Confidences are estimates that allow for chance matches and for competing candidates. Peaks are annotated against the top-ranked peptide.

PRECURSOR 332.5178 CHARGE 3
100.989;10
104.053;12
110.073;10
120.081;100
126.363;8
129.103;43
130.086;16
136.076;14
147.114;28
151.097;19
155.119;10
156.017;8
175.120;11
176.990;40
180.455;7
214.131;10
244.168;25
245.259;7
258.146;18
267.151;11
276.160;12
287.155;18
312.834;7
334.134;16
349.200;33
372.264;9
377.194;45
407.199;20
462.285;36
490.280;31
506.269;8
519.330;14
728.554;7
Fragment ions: y1 +K at 147.11, y2 +E at 276.16, y3 +M at 407.20, y4 +V at 506.27, b2 +RG at 214.13, b3 +Y at 377.19, b4 +L at 490.28, y1-H2O at 129.10, y1-NH3 at 130.09, y2-H2O at 258.15, a3 at 349.20, a4 at 462.29, imm M at 104.05, imm Y at 136.08
Possible identities:
  RGYLVMEK (99%)
Chemical formula: C44H74N12O12S | Theoretical neutral mass: 994.5270 Da | Matched intensity: 49% | Backbone bonds with an ion: 6 of 7 | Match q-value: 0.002

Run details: The sample analysed here came from Saccharomyces cerevisiae. Digestion was done with trypsin. Acquired with HCD fragmentation.